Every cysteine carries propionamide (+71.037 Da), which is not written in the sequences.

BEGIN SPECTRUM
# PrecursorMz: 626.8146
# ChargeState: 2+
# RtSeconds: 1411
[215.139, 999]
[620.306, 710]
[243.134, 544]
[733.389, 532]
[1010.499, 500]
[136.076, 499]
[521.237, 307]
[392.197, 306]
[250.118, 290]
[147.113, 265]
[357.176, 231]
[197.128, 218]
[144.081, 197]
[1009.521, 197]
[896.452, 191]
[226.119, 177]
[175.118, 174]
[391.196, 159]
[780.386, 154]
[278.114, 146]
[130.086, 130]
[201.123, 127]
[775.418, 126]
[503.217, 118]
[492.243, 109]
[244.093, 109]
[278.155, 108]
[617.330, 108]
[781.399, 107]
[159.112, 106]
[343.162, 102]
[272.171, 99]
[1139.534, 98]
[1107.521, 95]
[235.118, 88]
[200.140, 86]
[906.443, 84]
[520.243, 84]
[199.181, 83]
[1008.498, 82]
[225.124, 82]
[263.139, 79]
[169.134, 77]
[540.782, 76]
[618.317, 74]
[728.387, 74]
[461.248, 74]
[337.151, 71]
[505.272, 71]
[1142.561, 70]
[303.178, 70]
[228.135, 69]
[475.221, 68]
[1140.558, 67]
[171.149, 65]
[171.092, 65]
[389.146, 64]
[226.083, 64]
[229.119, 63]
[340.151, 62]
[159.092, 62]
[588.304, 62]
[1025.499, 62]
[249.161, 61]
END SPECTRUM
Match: LENYIVENMK, 0.75; alternatively IENYIVENMK, 0.20
I/L variants: identical fragment masses.
Labelled peaks under the best match:
ion	m/z
y1-NH3	130.086
imm Y	136.076
y1	147.113
internal VE-CO	201.123
a2	215.139
b2-H2O	225.124
internal EN-H2O	226.083
internal VE	229.119
b2	243.134
internal EN	244.093
internal NY-CO	250.118
internal NY	278.114
y2	278.155
b3-NH3	340.151
internal VEN	343.162
b3	357.176
internal NYI	391.196
y3	392.197
a4	492.243
b4-NH3	503.217
b4	520.243
y4	521.237
y5	620.306
y6	733.389
y7	896.452
y8	1010.499
y9	1139.534

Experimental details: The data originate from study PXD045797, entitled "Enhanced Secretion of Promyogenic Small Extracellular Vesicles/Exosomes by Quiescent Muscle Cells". The sample derives from Mus musculus. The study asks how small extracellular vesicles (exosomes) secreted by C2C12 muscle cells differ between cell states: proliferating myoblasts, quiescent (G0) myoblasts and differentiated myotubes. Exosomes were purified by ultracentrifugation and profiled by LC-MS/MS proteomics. Sample details: strain: C2C12A2 myoblast subclone; material: small extracellular vesicles (exosomes) from culture supernatant; extract: ultracentrifugation exosome pellet, SDS-PAGE in-gel trypsin digest. Protease for the digest: trypsin. Fragmentation by HCD; spectra measured on Orbitrap Exploris 240.